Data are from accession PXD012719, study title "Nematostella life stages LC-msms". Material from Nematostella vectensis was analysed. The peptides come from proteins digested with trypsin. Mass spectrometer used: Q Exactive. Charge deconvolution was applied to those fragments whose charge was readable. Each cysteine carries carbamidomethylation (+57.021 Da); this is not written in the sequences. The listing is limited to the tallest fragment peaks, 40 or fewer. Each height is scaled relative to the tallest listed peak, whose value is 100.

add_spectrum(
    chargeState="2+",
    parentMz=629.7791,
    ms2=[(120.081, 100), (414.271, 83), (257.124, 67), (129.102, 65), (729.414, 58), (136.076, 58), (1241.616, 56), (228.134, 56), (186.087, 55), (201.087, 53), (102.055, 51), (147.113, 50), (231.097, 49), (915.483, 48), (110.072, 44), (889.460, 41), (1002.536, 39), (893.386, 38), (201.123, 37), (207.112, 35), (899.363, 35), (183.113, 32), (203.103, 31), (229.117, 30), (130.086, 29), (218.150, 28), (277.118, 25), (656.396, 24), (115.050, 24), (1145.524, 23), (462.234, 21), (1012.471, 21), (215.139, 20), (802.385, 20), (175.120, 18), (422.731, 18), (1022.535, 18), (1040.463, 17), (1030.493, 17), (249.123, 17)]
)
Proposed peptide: LNGDHPVCFEA (0.60)
Measured neutral mass: 1257.544 Da
Annotated peaks: imm. F = 120.081, b2 = 228.134, y2-18 = 201.087, imm. E = 102.055, imm. H = 110.072, b8 = 893.386, a9 = 1012.471, b9 = 1040.463